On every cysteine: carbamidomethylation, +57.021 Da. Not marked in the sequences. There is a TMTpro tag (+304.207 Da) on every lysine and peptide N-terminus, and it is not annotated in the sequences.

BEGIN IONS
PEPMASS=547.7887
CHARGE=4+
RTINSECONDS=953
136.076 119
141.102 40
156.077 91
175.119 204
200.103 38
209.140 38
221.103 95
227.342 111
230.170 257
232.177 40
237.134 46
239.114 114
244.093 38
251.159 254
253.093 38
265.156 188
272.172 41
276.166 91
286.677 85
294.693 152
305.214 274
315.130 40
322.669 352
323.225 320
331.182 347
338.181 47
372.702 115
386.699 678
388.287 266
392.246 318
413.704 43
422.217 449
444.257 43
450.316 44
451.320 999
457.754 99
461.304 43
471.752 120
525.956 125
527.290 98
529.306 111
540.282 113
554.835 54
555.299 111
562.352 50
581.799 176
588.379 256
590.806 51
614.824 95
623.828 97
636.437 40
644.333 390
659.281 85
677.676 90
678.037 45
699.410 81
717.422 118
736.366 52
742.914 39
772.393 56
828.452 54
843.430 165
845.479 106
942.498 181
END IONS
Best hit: SHDQAVHTYQEHK
Estimated confidence: high, 99%
PTMs: only the fixed ones
Elemental formula: C83[13C]14H148N24[15N]4O29
Cleavages seen: 12 of 12
Interpreted peaks:
y1 451.320
y2 588.379
y2 2+ 294.693
y3 717.422
y4 845.479
y6 2+ 555.299
y7 2+ 623.828
b1 392.246
b2 529.306
b2 2+ 265.156
b3 644.333
b3 2+ 322.669
b4 772.393
b4 2+ 386.699
b5 843.430
b5 2+ 422.217
b6 942.498
b6 2+ 471.752
b7 2+ 540.282
b8 2+ 590.806
b10 2+ 736.366
y3-H2O 699.410
y4-NH3 828.452
y7-H2O 2+ 614.824
b5-NH3 2+ 413.704
b8-H2O 2+ 581.799
int. QA 200.103
int. VH-CO 209.140
int. HT-H2O 221.103
int. VH 237.134
int. HT 239.114
int. DQ 244.093
int. HD 253.093
int. DQA 315.130
int. VHT 338.181
imm Y 136.076
whole tag 305.214

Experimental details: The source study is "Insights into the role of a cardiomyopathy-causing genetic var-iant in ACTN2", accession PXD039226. Derived from Mus musculus. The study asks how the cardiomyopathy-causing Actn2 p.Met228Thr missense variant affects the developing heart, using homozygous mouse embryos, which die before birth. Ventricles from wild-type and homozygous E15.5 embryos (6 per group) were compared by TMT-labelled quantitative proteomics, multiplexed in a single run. Experimental condition: strain: C57BL/6J; material: embryonic heart ventricle; time: embryonic day 15.5; multiplexed genotypes: wild type and homozygous Actn2 p.Met228Thr (6 each). The enzyme used for digestion was trypsin. Acquisition was done on Q Exactive HF.